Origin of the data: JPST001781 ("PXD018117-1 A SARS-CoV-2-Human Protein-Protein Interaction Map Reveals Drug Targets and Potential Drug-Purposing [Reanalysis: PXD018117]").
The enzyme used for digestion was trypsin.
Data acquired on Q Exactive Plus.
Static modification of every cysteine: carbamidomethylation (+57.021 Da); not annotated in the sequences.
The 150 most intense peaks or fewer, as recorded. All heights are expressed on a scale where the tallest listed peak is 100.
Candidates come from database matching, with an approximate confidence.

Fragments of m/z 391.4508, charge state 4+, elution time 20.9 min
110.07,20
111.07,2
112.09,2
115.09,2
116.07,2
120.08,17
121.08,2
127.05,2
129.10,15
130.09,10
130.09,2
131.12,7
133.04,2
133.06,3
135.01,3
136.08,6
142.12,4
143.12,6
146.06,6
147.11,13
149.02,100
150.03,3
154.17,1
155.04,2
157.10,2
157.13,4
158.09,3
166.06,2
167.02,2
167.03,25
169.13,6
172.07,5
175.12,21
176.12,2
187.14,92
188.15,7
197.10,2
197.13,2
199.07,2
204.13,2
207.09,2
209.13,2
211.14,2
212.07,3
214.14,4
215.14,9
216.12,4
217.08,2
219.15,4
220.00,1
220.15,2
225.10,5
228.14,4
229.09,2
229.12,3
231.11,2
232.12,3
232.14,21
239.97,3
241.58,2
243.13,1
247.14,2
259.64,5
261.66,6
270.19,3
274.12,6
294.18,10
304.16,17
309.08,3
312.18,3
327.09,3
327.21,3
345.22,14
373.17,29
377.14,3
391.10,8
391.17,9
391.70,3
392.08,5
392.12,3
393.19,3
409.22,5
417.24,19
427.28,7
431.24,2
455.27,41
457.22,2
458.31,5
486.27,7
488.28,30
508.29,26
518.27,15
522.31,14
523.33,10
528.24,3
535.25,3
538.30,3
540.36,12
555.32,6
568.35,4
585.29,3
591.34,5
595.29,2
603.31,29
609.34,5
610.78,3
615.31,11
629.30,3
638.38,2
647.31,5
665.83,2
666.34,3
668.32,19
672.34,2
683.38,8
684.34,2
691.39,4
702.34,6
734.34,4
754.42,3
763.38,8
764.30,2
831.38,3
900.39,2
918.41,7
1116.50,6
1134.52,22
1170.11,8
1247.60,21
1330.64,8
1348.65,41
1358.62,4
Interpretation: TITIRDESESHFK
Assignment confidence: very high
Calculated monoisotopic mass: 1561.7736 Da; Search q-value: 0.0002; Order not fixed by the main ion series: T1-I2, R5-E7
Fragment ions: immonium H = 110.07, immonium H 13C = 111.07, immonium R-NH3 = 112.09, immonium F = 120.08, immonium F 13C = 121.08, y(1)-H2O = 129.10, y(1)-NH3 = 130.09, y(1) = 147.11, a(2) = 187.14, a(2) 13C = 188.15, b(2)-H2O = 197.13, b(2) = 215.14, y(3)^2+ = 216.12, y(4)^2+ = 259.64, y(2) = 294.18, y(3) = 431.24, internal-TIRD = 486.27, y(4) = 518.27, b(5)-NH3 = 568.35, y(5)-H2O = 629.30, y(5) = 647.31, y(11)-H2O^2+ = 665.83, y(6) = 734.34, y(9)-H2O = 1116.50, y(9) = 1134.52, y(10) = 1247.60, y(11)-H2O = 1330.64, y(11) = 1348.65